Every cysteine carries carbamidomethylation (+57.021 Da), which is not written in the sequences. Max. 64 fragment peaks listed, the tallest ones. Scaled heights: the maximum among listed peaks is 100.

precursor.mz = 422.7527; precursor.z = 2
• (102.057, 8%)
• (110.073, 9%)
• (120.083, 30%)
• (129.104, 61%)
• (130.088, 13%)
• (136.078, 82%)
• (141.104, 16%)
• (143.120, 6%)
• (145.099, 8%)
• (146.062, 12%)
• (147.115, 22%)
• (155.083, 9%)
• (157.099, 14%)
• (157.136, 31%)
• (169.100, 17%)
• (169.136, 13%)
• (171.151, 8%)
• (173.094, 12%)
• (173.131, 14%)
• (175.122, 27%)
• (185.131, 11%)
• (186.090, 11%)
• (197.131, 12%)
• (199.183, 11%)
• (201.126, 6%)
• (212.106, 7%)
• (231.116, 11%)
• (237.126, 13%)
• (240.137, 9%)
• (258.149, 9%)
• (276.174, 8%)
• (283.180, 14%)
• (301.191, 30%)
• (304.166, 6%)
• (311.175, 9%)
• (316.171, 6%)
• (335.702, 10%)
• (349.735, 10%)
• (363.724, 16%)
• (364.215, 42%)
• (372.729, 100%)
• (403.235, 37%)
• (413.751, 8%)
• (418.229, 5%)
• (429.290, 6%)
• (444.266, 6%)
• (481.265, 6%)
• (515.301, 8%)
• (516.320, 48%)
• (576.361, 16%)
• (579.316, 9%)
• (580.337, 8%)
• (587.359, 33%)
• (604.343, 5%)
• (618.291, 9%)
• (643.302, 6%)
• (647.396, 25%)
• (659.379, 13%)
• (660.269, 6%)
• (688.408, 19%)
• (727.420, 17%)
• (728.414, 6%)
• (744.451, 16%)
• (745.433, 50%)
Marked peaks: 175.122 y1 +R | 304.166 y2 +E | 403.235 y3 +V | 516.320 y4 +I | 587.359 y5 +A | 688.408 y6 +T | 745.433 y7 +G | 157.099 b2 +VG | 258.149 b3 +T | 335.702 y6-H2O++ | 727.420 y7-H2O | 364.215 y7-H2O++ | 240.137 b3-H2O | 311.175 b4-H2O | 129.104 a2 | 413.751 precursor-H2O++ | 102.057 E immonium
Call: VGTAIVER [0.99]
Modified residues: none | Molecular formula: C36H65N11O12 | Calculated monoisotopic mass: 843.4814 Da | Mass error: +11.2 ppm | Bond coverage: 7 of 7 | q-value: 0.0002 | Order not shown by the fragments: none
Another precursor seems to contribute: VPAFKPGK (2+), giving 147.115 y1 | 197.131 b2 | 301.191 y3 | 429.290 y4 | 576.361 y5 | 647.396 y6 | 744.451 y7

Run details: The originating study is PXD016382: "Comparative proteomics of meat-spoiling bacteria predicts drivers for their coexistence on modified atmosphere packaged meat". The sample: material: bacterial cells; medium: meat simulation medium; time: exponential growth phase. Digestion was done with trypsin. Instrument used: Q Exactive HF-X. Fragmentation used: HCD.